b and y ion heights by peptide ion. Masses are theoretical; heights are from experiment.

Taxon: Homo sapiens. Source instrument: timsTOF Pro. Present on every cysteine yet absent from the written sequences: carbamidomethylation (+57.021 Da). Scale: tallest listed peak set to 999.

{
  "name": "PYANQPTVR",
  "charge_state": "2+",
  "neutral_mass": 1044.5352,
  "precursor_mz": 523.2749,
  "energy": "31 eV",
  "peakList": [[261.123, 382, "b2"], [446.203, 500, "b4"], [472.288, 881, "y4"], [574.262, 455, "b5"], [600.346, 477, "y5"], [714.389, 629, "y6"], [785.426, 999, "y7"], [948.490, 528, "y8"]]
}

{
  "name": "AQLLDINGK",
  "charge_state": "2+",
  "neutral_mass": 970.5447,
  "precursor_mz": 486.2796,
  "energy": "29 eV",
  "peakList": [[546.288, 423, "y5"], [659.372, 577, "y6"], [772.456, 999, "y7"], [825.446, 298, "b8"], [900.515, 279, "y8"]]
}

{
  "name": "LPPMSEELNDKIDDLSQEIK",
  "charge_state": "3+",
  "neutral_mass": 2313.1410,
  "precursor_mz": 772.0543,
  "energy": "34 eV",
  "peakList": [[604.330, 369, "y5"], [709.362, 731, "y12^2"], [717.414, 416, "y6"], [897.439, 220, "b8"], [947.468, 309, "y8"], [1052.509, 999, "y18^2"], [1060.552, 898, "y9"]]
}

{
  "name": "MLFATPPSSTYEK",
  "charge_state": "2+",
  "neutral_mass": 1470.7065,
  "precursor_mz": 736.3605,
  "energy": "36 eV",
  "peakList": [[392.200, 584, "b3"], [463.237, 245, "b4"], [540.266, 770, "y4"], [564.285, 703, "b5"], [627.298, 906, "y5"], [811.383, 643, "y7"], [908.436, 999, "y8"], [1009.484, 863, "y9"], [1080.521, 406, "y10"], [1227.589, 779, "y11"]]
}

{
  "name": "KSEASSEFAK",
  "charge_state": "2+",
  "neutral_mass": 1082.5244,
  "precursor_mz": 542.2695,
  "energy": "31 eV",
  "peakList": [[365.218, 740, "y3"], [494.261, 999, "y4"], [581.293, 620, "y5"], [590.278, 888, "b6"], [668.325, 657, "y6"], [719.321, 647, "b7"], [739.362, 278, "y7"], [866.389, 583, "b8"], [868.405, 759, "y8"], [937.426, 684, "b9"], [955.437, 888, "y9"]]
}

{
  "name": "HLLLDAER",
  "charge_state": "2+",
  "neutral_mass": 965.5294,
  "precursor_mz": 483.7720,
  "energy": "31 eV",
  "peakList": [[251.150, 289, "b2"], [364.234, 315, "b3"], [375.199, 520, "y3"], [477.318, 229, "b4"], [490.226, 279, "y4"], [592.345, 156, "b5"], [603.310, 258, "y5"], [663.382, 130, "b6"], [716.394, 999, "y6"], [829.478, 806, "y7"]]
}

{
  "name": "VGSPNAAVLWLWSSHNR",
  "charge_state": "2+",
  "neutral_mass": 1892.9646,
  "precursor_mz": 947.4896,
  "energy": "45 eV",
  "peakList": [[426.221, 529, "y3"], [455.225, 694, "b5"], [526.262, 465, "b6"], [597.299, 355, "b7"], [600.285, 524, "y5"], [696.367, 999, "b8"], [786.364, 320, "y6"], [899.448, 230, "y7"], [1085.528, 470, "y8"], [1108.615, 175, "b11"], [1198.612, 345, "y9"], [1297.680, 385, "y10"]]
}

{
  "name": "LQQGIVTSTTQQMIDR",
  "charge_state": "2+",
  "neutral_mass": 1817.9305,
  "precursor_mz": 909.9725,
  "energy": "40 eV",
  "peakList": [[290.146, 308, "y2"], [370.208, 315, "b3"], [403.230, 278, "y3"], [427.230, 332, "b4"], [534.270, 291, "y4"], [540.314, 999, "b5"], [639.382, 372, "b6"], [662.329, 281, "y5"], [740.430, 173, "b7"], [790.388, 474, "y6"], [891.435, 88, "y7"], [992.483, 237, "y8"], [1029.557, 78, "b10"], [1079.515, 247, "y9"], [1180.563, 142, "y10"], [1279.631, 332, "y11"], [1449.737, 135, "y13"], [1577.795, 203, "y14"]]
}